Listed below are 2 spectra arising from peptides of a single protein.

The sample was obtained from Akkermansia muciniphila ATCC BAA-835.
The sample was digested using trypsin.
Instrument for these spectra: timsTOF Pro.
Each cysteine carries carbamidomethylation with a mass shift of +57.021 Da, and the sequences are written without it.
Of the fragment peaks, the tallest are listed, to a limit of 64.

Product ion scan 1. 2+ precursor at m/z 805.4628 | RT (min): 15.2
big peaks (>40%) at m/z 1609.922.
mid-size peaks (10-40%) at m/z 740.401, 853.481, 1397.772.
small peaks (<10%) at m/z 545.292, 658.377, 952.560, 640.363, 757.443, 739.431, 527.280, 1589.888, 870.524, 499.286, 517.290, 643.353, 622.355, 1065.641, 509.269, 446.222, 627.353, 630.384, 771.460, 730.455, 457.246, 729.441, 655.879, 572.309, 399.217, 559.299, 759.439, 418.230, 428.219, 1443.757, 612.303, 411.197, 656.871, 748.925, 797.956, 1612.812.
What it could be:
1. LVSGSTLVIPARPGDK (prob. 99%)
Peak labels: parent = 1609.922, y7 = 740.401, y8 = 853.481, y14 = 1397.772, b6 = 545.292, b7 = 658.377, y9 = 952.560, b7-H2O = 640.363, b8 = 757.443, b8-H2O = 739.431, b6-H2O = 527.280, b9 = 870.524, y6 = 643.353, y10 = 1065.641, y12++ = 627.353, a7 = 630.384, y13++ = 655.879, y5 = 572.309, y15++ = 748.925

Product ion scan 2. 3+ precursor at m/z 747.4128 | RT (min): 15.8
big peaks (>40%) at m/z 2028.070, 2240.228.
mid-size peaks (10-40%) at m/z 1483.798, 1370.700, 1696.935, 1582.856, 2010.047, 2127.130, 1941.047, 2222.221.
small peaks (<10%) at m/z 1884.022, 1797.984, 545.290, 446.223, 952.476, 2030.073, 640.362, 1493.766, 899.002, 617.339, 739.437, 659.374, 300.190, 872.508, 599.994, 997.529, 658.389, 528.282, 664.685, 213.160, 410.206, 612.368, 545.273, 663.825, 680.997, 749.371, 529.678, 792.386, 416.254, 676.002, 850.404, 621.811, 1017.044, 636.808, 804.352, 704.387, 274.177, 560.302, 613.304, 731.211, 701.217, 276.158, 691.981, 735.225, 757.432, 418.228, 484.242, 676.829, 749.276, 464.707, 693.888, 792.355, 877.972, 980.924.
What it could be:
1. LVSGSTLVIPARPGDKFEPEK (prob. 99%)
Peak labels: y19 = 2028.070, parent = 2240.228, y13 = 1483.798, y12 = 1370.700, y14 = 1582.856, y19-H2O = 2010.047, y20 = 2127.130, y18 = 1941.047, y17 = 1884.022, b6 = 545.290, b7-H2O = 640.362, y16++ = 899.002, b8-H2O = 739.437, b3 = 300.190, b7 = 658.389, b2 = 213.160, internal PGDKF = 545.273, y2 = 276.158, b8 = 757.432, y4-H2O = 484.242

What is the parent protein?
Peptidoglycan-binding LysM (Amuc_0657, B2UPV9).

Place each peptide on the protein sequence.
LVSGSTLVIPARPGDK (186-201), LVSGSTLVIPARPGDKFEPEK (186-206).

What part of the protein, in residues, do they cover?
21 of 266 residues, which is 8%.